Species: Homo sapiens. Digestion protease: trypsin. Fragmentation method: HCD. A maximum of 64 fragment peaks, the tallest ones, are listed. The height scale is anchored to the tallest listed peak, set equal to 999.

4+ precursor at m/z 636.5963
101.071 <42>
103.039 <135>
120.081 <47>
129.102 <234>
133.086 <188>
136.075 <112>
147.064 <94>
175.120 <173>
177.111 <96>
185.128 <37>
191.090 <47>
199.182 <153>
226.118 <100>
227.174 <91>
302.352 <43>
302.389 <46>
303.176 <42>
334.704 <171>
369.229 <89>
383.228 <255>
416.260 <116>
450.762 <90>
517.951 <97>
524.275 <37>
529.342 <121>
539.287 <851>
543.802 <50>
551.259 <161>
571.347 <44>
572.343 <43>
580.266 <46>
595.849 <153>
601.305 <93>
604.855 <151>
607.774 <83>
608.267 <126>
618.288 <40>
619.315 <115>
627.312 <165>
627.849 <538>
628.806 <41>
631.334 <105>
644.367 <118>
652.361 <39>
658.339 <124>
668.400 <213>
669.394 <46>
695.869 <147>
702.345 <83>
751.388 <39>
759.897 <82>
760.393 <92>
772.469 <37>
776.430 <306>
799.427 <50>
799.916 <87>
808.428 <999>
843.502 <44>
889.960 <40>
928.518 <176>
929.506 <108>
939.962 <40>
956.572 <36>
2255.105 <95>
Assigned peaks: 175.120 y1 +R, 303.176 y2 +Q, 416.260 y3 +I, 529.342 y4 +L, 644.367 y5 +D, 772.469 y6 +K, 843.502 y7 +A, 956.572 y8 +L, 695.869 y12^2, 759.897 y13^2 +Q, 808.428 y14^2 +P, 539.287 y14^3, 889.960 y15^2 +Y, 658.339 y17^3 +PP, 227.174 b2 +IL, 571.347 b5 +KSE, 668.400 b6 +P, 334.704 b6^2, 383.228 b7^2 +P, 928.518 b8 +Y, 751.388 y13-NH3^2, 776.430 y14-CH4SO^2, 799.427 y14-H2O^2, 799.916 y14-NH3^2, 199.182 a2, 185.128 internal AL, 226.118 internal PQ, 101.071 immonium Q, 136.075 immonium Y, 760.393 y13^2 13C
Proposed peptide: ILKSEPPYPQEM[Oxidation]SALAKDLIQR
Reliability: 0.99
Modified residues: oxidation on M12
Calculated monoisotopic mass: 2542.3465 Da
Error: +3.8 ppm
Explained intensity: 58%
Backbone bonds with an ion: 15 of 21
Taxon: Homo sapiens